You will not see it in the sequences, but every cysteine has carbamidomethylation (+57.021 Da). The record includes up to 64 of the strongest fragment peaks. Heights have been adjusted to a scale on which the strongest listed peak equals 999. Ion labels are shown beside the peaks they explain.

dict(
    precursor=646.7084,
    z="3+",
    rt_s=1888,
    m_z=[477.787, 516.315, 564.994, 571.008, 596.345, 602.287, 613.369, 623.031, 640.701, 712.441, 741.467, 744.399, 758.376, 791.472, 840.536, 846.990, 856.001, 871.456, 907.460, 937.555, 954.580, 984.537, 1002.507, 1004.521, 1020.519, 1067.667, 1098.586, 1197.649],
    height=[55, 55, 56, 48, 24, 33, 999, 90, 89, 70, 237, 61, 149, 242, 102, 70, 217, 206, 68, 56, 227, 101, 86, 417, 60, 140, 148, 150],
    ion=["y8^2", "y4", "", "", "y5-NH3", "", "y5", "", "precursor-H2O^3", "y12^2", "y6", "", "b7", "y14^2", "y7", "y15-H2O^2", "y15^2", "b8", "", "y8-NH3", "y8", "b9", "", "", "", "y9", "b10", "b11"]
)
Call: [+27.9949]-AKESAKDIINVKPLIDR (low); AK[+27.9949]ESAKDIINVKPLIDR (low)
These differ only in where the modification sits.

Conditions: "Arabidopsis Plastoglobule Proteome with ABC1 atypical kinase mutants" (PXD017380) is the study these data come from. Sample origin: Arabidopsis thaliana. Experimental condition: strain: Col-0; time: 2.5 weeks growth; medium: soil, 16 hour photoperiod. Digested with trypsin. Analysis was carried out on Q Exactive.